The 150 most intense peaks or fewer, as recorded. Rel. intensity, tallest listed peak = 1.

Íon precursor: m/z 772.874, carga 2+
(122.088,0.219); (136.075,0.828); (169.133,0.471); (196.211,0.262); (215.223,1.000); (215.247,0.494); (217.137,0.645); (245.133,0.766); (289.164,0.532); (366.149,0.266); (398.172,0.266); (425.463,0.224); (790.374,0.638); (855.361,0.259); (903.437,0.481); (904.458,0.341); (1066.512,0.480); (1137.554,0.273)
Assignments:
136.075 → Imm-Y
217.137 → a2+
245.133 → b2+
289.164 → y2+
366.149 → int(MYA)
398.172 → int(YAY)
790.374 → y7+
903.437 → y8+
1066.512 → y9+
1137.554 → y10+
Suggested sequence: LMYAYISTPTDNR, 99%
Bond coverage: 6 of 12; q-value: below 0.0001

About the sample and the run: Sample species: Mycobacterium tuberculosis. Proteogenomic and multi-omics characterisation of Mycobacterium tuberculosis strain RUS_B0, a representative of the Beijing B0/W148 cluster, compared with reference strain H37Rv. Label-free proteomics of cultured cells was combined with genome and RNA-seq data to find expression differences, correct gene start sites and identify new genes; the H37Rv proteome came from a separate dataset. Sample conditions: material: cells; medium: Middlebrook 7H9 with OADC; extract: whole-cell lysate, in-gel trypsin digest. Cleavage enzyme: trypsin. Data acquired on Q Exactive.